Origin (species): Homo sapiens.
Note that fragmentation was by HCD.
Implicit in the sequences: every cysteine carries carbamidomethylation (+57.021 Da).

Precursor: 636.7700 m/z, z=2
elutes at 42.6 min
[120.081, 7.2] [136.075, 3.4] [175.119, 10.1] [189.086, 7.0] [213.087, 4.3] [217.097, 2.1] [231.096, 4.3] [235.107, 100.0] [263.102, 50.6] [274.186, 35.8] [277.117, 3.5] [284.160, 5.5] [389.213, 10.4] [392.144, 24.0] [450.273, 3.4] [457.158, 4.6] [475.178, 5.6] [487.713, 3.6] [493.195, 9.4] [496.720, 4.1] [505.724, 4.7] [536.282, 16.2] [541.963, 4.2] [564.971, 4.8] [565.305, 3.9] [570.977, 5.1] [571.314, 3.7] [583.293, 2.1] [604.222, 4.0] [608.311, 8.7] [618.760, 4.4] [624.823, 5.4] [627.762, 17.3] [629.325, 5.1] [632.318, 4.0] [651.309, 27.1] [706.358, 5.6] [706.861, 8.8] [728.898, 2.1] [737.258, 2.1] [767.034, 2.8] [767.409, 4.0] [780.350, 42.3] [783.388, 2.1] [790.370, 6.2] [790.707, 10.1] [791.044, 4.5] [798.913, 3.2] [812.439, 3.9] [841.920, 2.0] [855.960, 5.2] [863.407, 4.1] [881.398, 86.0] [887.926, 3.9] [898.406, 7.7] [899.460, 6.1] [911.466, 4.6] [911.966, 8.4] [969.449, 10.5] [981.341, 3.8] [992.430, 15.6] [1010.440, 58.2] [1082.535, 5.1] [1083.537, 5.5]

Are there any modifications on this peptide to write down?
None.

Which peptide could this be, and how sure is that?
DFETEDFDVR
Confidence: 0.99

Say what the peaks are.
175.119 y1 +R; 274.186 y2 +V; 389.213 y3 +D; 536.282 y4 +F; 651.309 y5 +D; 780.350 y6 +E; 881.398 y7 +T; 1010.440 y8 +E; 505.724 y8^2; 263.102 b2 +DF; 392.144 b3 +E; 493.195 b4 +T; 737.258 b6 +ED; 992.430 y8-H2O; 496.720 y8-H2O^2; 475.178 b4-H2O; 604.222 b5-H2O; 981.341 b8-H2O; 235.107 a2; 627.762 parent-H2O^2; 213.087 int. ET-H2O; 231.096 int. ET; 277.117 int. FE; 120.081 imm. F